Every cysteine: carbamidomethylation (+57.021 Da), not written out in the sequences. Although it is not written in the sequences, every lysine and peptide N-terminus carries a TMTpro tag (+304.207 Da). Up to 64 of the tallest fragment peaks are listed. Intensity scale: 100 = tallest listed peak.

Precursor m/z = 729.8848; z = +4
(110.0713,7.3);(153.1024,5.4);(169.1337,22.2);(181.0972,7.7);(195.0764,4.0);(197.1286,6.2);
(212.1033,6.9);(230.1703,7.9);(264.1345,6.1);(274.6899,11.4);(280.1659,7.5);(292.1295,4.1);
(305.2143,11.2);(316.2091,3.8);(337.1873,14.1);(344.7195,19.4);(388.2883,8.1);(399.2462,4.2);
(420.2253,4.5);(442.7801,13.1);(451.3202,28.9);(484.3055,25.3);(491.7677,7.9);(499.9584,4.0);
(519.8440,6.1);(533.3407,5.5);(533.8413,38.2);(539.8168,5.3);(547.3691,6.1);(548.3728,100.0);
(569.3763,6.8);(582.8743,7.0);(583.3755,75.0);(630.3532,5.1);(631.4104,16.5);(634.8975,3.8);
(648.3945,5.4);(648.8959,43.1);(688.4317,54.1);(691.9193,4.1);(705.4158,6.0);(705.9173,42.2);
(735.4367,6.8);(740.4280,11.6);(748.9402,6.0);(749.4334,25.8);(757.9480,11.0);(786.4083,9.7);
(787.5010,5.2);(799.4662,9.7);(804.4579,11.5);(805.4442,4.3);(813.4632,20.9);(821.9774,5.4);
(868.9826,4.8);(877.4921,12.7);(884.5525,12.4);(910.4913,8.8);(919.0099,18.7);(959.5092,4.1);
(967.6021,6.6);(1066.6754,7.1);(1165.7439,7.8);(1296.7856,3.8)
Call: KTEVVMNSQQT(ph)PVGT(ph)PK (99%)
Modifications: phosphorylation on T11 and phosphorylation on T15
Formula: C102[13C]21H211N25[15N]6O42P2S
Intensity explained: 76%
Cleavages seen: 12 of 16
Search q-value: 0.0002
Order not fixed by the main ion series: K1-E3, P12-V13, G14-T15
Peak annotations: y2+ 548.3728, b5++ 583.3755, y4-H3PO4+ 688.4317, b6++ 648.8959, b7++ 705.9173, b4++ 533.8413, y1+ 451.3202, b8++ 749.4334, b3++ 484.3055, internal PV-CO 169.1337, b9++ 813.4632, y4-H3PO4++ 344.7195, b11-H3PO4++ 919.0099, y3-H3PO4+ 631.4104, y6-H3PO4++ 442.7801, b10++ 877.4921, y6-H3PO4+ 884.5525, b8-H2O++ 740.4280, b9-H2O++ 804.4579, y2++ 274.6899, cleaved tag 305.2143, y4+ 786.4083, y6++ 491.7677, b5+ 1165.7439, b4+ 1066.6754, b3+ 967.6021, internal PV 197.1286, y5-H3PO4+ 787.5010, b10-NH3++ 868.9826, b6+ 1296.7856, y3-H3PO4++ 316.2091

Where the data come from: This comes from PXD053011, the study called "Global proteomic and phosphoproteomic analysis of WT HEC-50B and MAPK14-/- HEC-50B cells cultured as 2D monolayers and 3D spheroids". organism=Homo sapiens. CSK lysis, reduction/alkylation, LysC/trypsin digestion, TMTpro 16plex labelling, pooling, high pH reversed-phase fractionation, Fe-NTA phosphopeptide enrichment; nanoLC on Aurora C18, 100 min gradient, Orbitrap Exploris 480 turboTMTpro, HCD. The sample: strain: HEC-50B; material: cells; time: 12 days culture; extract: phosphopeptides (Fe-NTA enrichment); mixed conditions: wild type and MAPK14 knockout, 2D monolayer and 3D spheroid; fraction: 4. The peptides come from proteins digested with trypsin. Acquired on Orbitrap Exploris 480 with HCD.